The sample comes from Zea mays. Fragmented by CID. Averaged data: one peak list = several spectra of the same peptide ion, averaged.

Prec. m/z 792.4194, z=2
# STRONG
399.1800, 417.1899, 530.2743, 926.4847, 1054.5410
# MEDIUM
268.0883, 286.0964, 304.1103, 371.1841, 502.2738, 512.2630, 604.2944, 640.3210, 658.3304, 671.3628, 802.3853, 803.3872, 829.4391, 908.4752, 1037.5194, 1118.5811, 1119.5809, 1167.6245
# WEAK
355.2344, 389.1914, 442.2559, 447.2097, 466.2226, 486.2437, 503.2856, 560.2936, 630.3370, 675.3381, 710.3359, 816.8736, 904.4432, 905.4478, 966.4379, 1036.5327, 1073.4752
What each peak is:
286.0964 → b3-H2O
304.1103 → b3
355.2344 → internal LLQ
389.1914 → a4
399.1800 → b4-H2O
417.1899 → b4
442.2559 → internal SLLQ
502.2738 → a5
503.2856 → a5 13C
512.2630 → b5-H2O
530.2743 → b5
630.3370 → a6
640.3210 → b6-H2O
658.3304 → b6
671.3628 → y5
829.4391 → y7
908.4752 → y8-H2O
926.4847 → y8
1036.5327 → y9-H2O
1037.5194 → y9-NH3
1054.5410 → y9
1167.6245 → y10
Shortlist:
1) DTSLLQPGTFYLTK	0.90
Mods: none
Monoisotopic mass: 1582.8243 Da
Explained intensity: 80%
Bonds covered: 6 of 13
Order not fixed by the main ion series: D1-S3, G8-T9, F10-K14